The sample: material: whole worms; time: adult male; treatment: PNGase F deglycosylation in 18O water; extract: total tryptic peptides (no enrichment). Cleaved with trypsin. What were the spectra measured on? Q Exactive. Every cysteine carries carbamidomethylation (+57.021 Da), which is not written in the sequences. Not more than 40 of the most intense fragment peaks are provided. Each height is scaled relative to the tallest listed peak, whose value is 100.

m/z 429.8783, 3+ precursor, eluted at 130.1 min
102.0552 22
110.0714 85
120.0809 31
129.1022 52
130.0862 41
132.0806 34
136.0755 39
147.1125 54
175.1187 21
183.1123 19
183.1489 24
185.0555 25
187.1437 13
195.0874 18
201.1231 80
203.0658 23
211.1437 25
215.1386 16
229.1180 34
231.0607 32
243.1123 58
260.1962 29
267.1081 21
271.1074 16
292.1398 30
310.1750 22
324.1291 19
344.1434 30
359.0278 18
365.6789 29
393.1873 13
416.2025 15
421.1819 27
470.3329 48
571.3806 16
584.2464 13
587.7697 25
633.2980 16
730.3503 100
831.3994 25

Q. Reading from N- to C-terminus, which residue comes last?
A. Lysine [K].

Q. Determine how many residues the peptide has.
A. It has 11 residues.

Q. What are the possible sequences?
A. IDDLTPGHEYK
Confidence: 99%

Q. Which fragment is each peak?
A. 102.0552 [immonium E], 110.0714 [immonium H], 129.1022 [y1-H2O], 130.0862 [y1-NH3], 136.0755 [immonium Y], 147.1125 [y1], 187.1437 [int(LT-CO)], 195.0874 [int(GH)], 201.1231 [a2], 203.0658 [int(DD-CO)], 215.1386 [int(LT)], 229.1180 [b2], 231.0607 [int(DD)], 267.1081 [int(HE)], 292.1398 [int(PGH)], 310.1750 [y2], 324.1291 [int(GHE)], 344.1434 [b3], 365.6789 [y6²⁺], 393.1873 [int(TPGH)], 416.2025 [y7²⁺], 421.1819 [int(PGHE)], 584.2464 [int(PGHEY)], 587.7697 [y10²⁺], 633.2980 [y5], 730.3503 [y6], 831.3994 [y7]

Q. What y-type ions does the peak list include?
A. y1, y2, y5, y6, y7 and y10.

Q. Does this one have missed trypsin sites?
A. The peptide contains none.

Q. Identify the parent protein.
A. non-specific serine/threonine protein kinase (bma-unc-22, A0A0K0JSP5), residues 3026 to 3036.

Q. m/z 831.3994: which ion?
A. The ion at m/z 831.3994 is y7, corresponding to the last 7 residues (TPGHEYK), charge 1+.